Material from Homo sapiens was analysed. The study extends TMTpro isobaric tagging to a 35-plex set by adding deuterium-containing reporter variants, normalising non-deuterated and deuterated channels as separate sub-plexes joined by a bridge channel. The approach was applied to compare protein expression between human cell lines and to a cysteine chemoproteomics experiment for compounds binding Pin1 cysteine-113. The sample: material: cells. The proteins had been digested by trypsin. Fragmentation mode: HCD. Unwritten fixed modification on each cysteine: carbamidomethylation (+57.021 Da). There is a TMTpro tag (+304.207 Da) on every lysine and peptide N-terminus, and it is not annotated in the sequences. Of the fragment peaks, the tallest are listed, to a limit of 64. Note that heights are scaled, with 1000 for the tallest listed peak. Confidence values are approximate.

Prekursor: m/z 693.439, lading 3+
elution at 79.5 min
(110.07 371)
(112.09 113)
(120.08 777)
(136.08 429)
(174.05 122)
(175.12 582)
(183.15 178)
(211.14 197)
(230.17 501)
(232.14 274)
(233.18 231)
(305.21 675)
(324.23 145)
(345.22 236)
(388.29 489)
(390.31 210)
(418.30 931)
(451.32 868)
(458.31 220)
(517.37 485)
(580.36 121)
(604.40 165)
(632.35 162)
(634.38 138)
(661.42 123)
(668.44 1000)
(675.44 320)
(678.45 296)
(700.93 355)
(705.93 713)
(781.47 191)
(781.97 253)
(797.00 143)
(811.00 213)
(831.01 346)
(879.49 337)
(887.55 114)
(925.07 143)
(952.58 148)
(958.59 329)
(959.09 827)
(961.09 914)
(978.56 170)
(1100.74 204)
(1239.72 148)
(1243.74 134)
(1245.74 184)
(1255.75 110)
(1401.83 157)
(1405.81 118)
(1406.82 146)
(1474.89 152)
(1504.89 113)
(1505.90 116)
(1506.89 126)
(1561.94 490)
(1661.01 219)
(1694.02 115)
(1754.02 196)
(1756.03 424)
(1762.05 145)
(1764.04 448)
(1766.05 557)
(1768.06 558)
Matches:
* LVSGW(diox)VKPIIIGR - 0.90
Modified residues: dioxidation on W5
Molecular formula: C85[13C]14H166N20[15N]4O23
Calculated mass: 2077.2909 Da
Intensity explained: 43%
Bonds covered: 11 of 12
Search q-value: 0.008
Neutral mass: 2077.295 Da
Peak assignments:
- 112.09: R-NH3 immonium
- 175.12: y1
- 232.14: y2
- 305.21: tag ion
- 324.23: int(PII)
- 345.22: y3
- 390.31: a1
- 418.30: b1
- 458.31: y4
- 517.37: b2
- 604.40: b3
- 661.42: b4
- 668.44: y6
- 700.93: y9-NH3^2
- 705.93: b7^2
- 781.47: y11^2
- 781.97: y11^2 isotope
- 811.00: b9^2
- 831.01: y12^2
- 879.49: b5
- 978.56: b6
- 1100.74: y7
- 1474.89: y10
- 1561.94: y11
- 1661.01: y12